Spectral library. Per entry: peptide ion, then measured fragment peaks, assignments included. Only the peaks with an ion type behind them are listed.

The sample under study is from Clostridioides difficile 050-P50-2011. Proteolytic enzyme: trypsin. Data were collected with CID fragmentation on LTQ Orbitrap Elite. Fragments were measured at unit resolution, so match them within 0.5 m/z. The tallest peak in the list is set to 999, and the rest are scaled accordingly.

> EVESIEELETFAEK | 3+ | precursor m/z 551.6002
347.25	324	y3
494.33	485	y4
530.08	999	b9++
595.50	968	y5
724.43	826	y6
816.56	578	b7
Est. probability: 95%

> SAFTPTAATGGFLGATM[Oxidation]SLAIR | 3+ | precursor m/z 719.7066
288.18	181	y2
306.28	102	b3
359.26	364	y3
360.23	83	y3 isotope
407.19	232	b4
472.39	82	y4
555.45	85	b12++
559.45	145	y5
612.13	100	b13++
655.50	134	y13++
676.12	312	b15++
689.39	90	y6-NH3
729.46	114	b8-H2O
741.70	142	y15++
747.45	122	b8
807.61	210	y7
834.66	204	b18-H2O++
843.55	101	b18++
876.22	999	y18++
891.19	715	b19-H2O++
900.12	340	b19++
926.83	465	y19++
935.68	982	b20++ or y9
991.97	433	b21++
1000.38	313	y20++
1109.69	109	b12
Est. probability: 99%

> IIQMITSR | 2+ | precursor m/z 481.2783
199.22	222	a2
227.18	193	b2
262.19	139	y2
355.22	281	b3
356.27	67	b3 isotope
363.21	269	y3
368.31	502	y6++
459.28	102	y4-NH3
476.30	79	y4
599.42	192	b5
600.37	70	b5 isotope
607.34	518	y5
608.39	109	y5 isotope
700.35	148	b6
735.43	999	y6
736.46	331	y6 isotope
Est. probability: 99%

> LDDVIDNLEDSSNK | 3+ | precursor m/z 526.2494
201.15	94	a2
396.70	168	y7++
418.34	92	y4-NH3
435.36	294	y4
436.41	105	y4 isotope
443.20	232	b4
450.01	370	b8++
453.89	188	y8++
514.41	999	b9++
550.27	715	y5
551.29	120	y5 isotope
556.44	271	b5
557.40	91	b5 isotope
568.14	229	y10++
661.33	107	y6-H2O
671.46	118	b6
674.80	125	y12++
679.40	949	y6
680.41	99	y6 isotope
785.45	503	b7
786.51	212	b7 isotope
898.66	113	b8
Est. probability: 99%

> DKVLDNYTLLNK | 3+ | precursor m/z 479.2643
261.16	200	y2
374.24	422	y3
433.42	337	y7++
456.31	278	b4
466.38	529	b8-H2O++
487.33	360	y4
588.34	999	y5
589.32	294	y5 isotope
685.47	205	b6
Est. probability: 99%

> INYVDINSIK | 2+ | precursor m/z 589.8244
211.16	51	b2-NH3
228.11	295	b2
347.29	39	y3
391.24	313	b3
392.28	39	b3 isotope
461.40	108	y4
473.25	156	b4-NH3
474.36	36	b4-NH3 isotope
476.48	123	y8++
490.33	121	b4
491.39	24	b4 isotope
533.31	60	y9++
574.43	130	y5
575.41	59	y5 isotope
580.74	226	parent-H2O++
605.41	39	b5
689.47	932	y6
690.48	232	y6 isotope
701.46	25	b6-NH3
718.49	50	b6
788.53	671	y7
789.54	270	y7 isotope
951.63	999	y8
952.60	438	y8 isotope
1065.67	120	y9
1066.64	49	y9 isotope
Est. probability: 99%